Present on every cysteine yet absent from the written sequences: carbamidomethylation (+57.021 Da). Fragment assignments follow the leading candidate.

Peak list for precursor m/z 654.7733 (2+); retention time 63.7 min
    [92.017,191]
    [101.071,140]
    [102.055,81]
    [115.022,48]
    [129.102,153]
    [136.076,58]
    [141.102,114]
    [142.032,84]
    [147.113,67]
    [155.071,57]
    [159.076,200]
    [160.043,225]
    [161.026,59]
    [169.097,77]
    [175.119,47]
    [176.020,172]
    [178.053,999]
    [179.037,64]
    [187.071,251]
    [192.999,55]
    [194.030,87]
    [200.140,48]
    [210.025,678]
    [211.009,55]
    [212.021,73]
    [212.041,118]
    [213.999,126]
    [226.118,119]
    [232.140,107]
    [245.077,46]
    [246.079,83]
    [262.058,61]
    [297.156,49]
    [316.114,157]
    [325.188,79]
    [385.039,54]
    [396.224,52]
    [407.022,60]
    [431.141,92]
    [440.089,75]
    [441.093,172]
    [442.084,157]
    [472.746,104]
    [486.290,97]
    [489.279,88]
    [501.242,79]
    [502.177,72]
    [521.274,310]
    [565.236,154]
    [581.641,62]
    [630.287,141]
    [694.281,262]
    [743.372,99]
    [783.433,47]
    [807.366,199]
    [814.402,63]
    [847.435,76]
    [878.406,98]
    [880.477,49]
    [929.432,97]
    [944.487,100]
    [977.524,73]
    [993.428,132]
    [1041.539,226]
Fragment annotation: 175.119 y_1; 232.140 y_2; 565.236 y_5; 694.281 y_6; 807.366 y_7; 878.406 y_8; 993.428 y_9; 187.071 b_2; 316.114 b_3; 431.141 b_4; 502.177 b_5; 501.242 y_5-CH4SO; 630.287 y_6-CH4SO; 743.372 y_7-CH4SO; 814.402 y_8-CH4SO; 929.432 y_9-CH4SO; 159.076 a_2; 102.055 imm. E
Potential peptides:
1. DAEDALEAM(+15.99)DGR, secure
Modifications: oxidation on M9
Elemental formula: C50H81N15O24S
Monoisotopic mass: 1307.5300 Da
Precursor error: +1.6 ppm
Share of listed intensity explained: 28%
Bonds covered: 8 of 11
Precursor neutral mass: 1307.532 Da
Order taken from the database: D1-A2, A8-D10

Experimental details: The analysed material came from Drosophila melanogaster. Recorded for this sample: material: whole adult flies; extract: anti-GFP immunoprecipitate. Cleaved with trypsin. Instrument: Q Exactive.